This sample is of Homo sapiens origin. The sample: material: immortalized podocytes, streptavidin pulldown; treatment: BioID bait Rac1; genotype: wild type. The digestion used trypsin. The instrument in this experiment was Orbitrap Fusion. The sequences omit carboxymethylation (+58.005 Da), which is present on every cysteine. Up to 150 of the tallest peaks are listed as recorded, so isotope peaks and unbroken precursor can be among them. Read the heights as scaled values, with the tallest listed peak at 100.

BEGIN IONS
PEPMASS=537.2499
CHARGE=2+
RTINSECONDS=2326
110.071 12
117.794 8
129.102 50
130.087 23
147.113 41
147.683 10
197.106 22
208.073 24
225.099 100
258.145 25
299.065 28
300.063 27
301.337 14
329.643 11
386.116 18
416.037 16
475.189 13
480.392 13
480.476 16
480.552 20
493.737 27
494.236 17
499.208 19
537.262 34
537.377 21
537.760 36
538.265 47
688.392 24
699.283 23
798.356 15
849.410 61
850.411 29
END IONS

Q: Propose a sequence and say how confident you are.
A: SHCIAEVEK
Confidence in the match: 0.99

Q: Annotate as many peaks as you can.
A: H immonium at 110.071; y1-H2O at 129.102; y1-NH3 at 130.087; y1 at 147.113; a2 at 197.106; b2 at 225.099; y2-H2O at 258.145; b3 at 386.116; int. CIAE at 475.189; y8++ at 493.737; y8++ isotope at 494.236; b4 at 499.208; y6 at 688.392; b6 at 699.283; b7 at 798.356; y7 at 849.410; y7 isotope at 850.411